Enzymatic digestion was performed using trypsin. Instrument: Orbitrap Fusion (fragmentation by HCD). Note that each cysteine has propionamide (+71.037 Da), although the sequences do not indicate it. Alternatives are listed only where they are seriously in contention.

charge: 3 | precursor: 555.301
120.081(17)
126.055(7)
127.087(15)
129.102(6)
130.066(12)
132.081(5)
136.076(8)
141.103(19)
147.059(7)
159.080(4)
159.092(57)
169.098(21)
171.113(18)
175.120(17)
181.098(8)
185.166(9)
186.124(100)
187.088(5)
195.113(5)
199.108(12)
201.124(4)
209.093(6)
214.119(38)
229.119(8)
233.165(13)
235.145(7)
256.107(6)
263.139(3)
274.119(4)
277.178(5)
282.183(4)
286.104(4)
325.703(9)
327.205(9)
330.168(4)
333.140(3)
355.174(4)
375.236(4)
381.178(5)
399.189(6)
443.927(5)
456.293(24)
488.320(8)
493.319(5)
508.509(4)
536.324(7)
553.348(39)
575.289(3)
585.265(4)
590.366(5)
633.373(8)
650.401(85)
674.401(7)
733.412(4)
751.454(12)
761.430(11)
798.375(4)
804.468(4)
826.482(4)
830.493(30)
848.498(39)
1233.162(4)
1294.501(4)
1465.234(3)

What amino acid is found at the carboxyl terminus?
It is arginine (R).

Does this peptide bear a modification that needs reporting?
No, none to report.

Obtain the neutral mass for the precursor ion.
By the relation M = (m/z − 1.00728) × 3, M is 1662.881 Da.

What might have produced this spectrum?
1) NVLDTSWPTPPPALR (prob. 99%)

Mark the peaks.
141.103 is internal-PA-28 | 159.092 is imm. W | 169.098 is internal-PA | 171.113 is internal-PT-28 | 175.120 is y1 | 181.098 is internal-PT-18 | 186.124 is a2 | 195.113 is internal-PP | 199.108 is internal-PT | 201.124 is internal-LD-28 | 214.119 is b2 | 229.119 is internal-LD | 256.107 is internal-SW-18 | 274.119 is internal-SW | 277.178 is y5(2+) | 282.183 is internal-PAL | 325.703 is y6(2+) | 327.205 is b3 | 330.168 is internal-LDT | 456.293 is y4 | 536.324 is y5-17 | 553.348 is y5 | 633.373 is y6-17 | 650.401 is y6 | 751.454 is y7 | 798.375 is b7-18 | 830.493 is y8-18 | 848.498 is y8

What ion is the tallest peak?
m/z 186.124 is labelled a2, which refers to the first 2 residues (NV), charge 1+, minus CO.

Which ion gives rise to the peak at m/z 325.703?
What appears at m/z 325.703 is y6(2+), namely the last 6 residues (PPPALR), charge 2+.